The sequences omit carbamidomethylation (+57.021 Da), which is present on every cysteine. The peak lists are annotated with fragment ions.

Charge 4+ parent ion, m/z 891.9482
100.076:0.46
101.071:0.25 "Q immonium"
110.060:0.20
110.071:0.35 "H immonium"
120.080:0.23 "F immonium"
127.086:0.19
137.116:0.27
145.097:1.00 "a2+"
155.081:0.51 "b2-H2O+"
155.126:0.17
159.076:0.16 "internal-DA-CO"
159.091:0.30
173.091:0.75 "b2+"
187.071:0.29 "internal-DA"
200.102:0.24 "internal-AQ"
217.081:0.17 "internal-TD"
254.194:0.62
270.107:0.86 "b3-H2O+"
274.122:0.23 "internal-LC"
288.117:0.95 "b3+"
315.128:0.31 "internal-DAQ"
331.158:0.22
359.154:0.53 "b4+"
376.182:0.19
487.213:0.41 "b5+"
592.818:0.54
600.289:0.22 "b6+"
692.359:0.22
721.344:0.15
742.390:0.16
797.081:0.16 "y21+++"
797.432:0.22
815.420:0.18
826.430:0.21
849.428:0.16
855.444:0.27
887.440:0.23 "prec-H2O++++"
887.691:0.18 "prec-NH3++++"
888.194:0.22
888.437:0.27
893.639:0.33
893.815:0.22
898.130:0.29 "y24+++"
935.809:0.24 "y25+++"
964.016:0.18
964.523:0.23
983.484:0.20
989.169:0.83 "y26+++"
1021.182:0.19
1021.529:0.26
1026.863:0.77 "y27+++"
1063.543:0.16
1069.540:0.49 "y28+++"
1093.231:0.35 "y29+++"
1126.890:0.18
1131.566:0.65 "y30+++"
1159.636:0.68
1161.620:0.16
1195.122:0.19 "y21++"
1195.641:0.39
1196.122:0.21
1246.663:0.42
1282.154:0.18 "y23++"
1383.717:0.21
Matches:
- ATDAQLCLESSPKDNPSIFVHSPHALM[Oxidation]LQDVK: probable
Mods: oxidation on M27 | Elemental formula: C154H246N42O51S2 | Calculated monoisotopic mass: 3563.7389 Da | Explained intensity: 56% | Measured neutral mass: 3563.764 Da

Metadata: The sample under study is from Homo sapiens. Triplex SILAC-labelled cells treated with DMSO or lenalidomide; lysates digested, either anti-K-ε-GG (diGly) peptide enrichment or whole proteome; basic reversed-phase fractionation; LC-MS/MS on Q Exactive. The proteins were cleaved with trypsin. Fragmentation was done with HCD.